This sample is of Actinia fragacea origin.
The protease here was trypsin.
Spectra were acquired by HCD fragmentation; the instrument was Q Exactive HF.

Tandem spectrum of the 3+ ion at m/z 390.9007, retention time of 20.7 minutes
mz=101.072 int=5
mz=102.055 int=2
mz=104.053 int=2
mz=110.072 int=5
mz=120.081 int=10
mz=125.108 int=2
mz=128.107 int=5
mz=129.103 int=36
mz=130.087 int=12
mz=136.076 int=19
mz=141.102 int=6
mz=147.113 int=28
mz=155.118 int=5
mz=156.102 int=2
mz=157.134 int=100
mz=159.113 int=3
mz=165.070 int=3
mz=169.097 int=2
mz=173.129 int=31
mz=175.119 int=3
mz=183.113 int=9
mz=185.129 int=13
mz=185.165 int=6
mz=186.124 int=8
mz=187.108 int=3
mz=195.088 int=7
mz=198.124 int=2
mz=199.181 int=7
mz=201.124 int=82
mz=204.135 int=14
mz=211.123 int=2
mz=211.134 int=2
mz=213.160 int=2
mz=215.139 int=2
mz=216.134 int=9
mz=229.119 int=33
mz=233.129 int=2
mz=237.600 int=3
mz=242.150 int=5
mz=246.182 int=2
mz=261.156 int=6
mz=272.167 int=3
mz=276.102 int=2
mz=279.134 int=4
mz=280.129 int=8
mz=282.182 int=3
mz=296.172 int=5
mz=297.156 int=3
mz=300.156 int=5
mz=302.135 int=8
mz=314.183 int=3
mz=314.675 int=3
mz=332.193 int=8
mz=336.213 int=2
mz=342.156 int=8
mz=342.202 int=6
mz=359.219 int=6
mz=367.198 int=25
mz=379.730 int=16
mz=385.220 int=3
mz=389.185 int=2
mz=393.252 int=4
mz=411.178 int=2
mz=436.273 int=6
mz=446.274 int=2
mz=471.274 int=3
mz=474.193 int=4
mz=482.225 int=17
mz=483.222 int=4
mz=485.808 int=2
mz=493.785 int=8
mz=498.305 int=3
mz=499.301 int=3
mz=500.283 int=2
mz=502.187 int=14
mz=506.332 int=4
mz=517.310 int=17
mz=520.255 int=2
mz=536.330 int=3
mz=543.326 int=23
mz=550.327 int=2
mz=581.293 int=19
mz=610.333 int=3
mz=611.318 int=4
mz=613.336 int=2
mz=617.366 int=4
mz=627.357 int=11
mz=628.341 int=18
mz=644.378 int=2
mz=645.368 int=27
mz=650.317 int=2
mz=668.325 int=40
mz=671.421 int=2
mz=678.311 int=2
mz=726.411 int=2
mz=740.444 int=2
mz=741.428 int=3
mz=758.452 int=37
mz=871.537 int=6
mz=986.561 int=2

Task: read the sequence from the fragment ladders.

The 3+ precursor ion, m/z 390.9007, has neutral mass 1169.680 Da.

Beginning at water plus a proton (19.018), read the y ions from the C-terminus:
y1 147.113: +128.095 = K
y2 261.156: +114.043 = N
y3 332.193: +71.037 = A
y4 517.310: +185.117 = K(+57.02)
y5 645.368: +128.058 = Q
y6 758.452: +113.084 = L/I
y7 871.537: +113.085 = L/I
y8 986.561: +115.024 = D
Whole peptide (MH+) minus the last y ion: 184.13 = possibly A + L/I

Beginning at a proton (1.007), read the b ions from the N-terminus:
b2 185.129: +184.122 = possibly A + L/I
b3 300.156: +115.027 = D

Reading, N- to C-terminus: [gap 184.122]DLLQK(cam)ANK (unresolved stretches are given as masses). L is written for L/I.

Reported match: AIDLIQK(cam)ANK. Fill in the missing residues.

184.122 Da is AI, whose residues add up to 184.121.
Total: 1169.677 Da calculated, 1169.680 Da from the precursor.

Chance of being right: 90%
Marked peaks:
* 101.072 = Q immonium
* 129.103 = y1-H2O
* 130.087 = y1-NH3
* 147.113 = y1
* 157.134 = a2
* 185.129 = b2
* 261.156 = y2
* 300.156 = b3
* 314.183 = y3-H2O
* 314.675 = y5-NH3^2+
* 332.193 = y3
* 342.202 = internal IDL
* 379.730 = y6^2+
* 385.220 = prec-NH3^3+
* 436.273 = y7^2+
* 493.785 = y8^2+
* 498.305 = internal IQK(cam)A
* 499.301 = y4-H2O
* 500.283 = y4-NH3
* 517.310 = y4
* 550.327 = y9^2+
* 628.341 = y5-NH3
* 645.368 = y5
* 741.428 = y6-NH3
* 758.452 = y6
* 871.537 = y7
* 986.561 = y8